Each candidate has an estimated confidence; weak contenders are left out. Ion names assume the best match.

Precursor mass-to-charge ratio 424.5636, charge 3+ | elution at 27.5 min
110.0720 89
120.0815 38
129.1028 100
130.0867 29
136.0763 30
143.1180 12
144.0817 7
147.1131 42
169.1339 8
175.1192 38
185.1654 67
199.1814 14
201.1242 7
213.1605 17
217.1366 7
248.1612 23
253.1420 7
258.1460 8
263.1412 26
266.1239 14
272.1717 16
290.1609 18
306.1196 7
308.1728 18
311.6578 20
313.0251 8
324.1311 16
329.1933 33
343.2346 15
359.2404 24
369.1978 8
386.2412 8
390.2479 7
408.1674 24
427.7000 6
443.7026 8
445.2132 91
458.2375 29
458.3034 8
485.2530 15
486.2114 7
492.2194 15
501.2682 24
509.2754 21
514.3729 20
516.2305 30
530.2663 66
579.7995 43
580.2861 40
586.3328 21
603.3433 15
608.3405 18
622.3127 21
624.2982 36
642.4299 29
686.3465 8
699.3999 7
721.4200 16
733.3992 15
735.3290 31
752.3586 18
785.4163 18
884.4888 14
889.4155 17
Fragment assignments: {"immonium H": 110.0720, "immonium F": 120.0815, "y(1)-H2O": 129.1028, "y(1)-NH3": 130.0867, "y(1)": 147.1131, "a(2)": 185.1654, "b(2)": 213.1605, "y(2)": 248.1612, "int. HQ": 266.1239, "int. GIH": 308.1728, "y(8)^2+": 445.2132, "y(5)": 509.2754, "y(10)^2+": 530.2663, "y(11)^2+": 579.7995, "y(6)": 624.2982, "y(7)-NH3": 735.3290, "y(7)": 752.3586, "y(8)": 889.4155}
Best match: LVGIHQN(+0.98)GGFTK, 99%
Stretches of unproven order: G3-I4, G8-F10

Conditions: Material from Homo sapiens was analysed. The digesting enzyme was trypsin. Fragmentation mode: HCD.